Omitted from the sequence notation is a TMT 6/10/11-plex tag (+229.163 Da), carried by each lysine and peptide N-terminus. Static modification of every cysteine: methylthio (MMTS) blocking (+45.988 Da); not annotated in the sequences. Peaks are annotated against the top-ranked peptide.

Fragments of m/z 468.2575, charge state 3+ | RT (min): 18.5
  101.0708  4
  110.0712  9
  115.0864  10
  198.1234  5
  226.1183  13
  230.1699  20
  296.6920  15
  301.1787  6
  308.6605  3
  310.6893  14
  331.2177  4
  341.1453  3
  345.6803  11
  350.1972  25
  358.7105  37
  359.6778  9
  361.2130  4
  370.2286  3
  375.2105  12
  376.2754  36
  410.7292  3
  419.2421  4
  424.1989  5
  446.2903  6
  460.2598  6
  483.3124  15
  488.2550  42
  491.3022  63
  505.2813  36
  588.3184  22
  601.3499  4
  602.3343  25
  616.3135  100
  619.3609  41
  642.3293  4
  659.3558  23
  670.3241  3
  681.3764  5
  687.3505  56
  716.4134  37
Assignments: 376.28 -> y1, 491.30 -> y2, 619.36 -> y3, 716.41 -> y4, 358.71 -> y4 2+, 488.26 -> b2, 616.31 -> b3, 687.35 -> b4, 601.35 -> y3-H2O, 602.33 -> y3-NH3, 350.20 -> y4-NH3 2+, 670.32 -> b4-NH3, 331.22 -> a1, 460.26 -> a2, 588.32 -> a3, 659.36 -> a4, 198.12 -> PQ-CO internal, 226.12 -> PQ internal, 341.15 -> PQN(deam) internal, 101.07 -> imm(Q), 230.17 -> tag ion
Candidate sequences: {"EEQAPQN(deam)K": "99%"}
PTMs: deamidation on N7
Molecular formula: C54[13C]8H101N13[15N]2O21
Calculated monoisotopic mass: 1401.7506 Da
From protein: L-lactate dehydrogenase A chain (Ldha, P06151)
Neutral mass: 1401.751 Da
Stretches of unproven order: E1-E2

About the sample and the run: Sample source (organism): Mus musculus. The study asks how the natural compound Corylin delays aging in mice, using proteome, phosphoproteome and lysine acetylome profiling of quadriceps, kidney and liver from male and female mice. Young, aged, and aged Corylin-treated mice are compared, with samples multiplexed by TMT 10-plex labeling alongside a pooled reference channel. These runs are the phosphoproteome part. Enzymatic digestion was performed using trypsin. Measured on Orbitrap Fusion Lumos.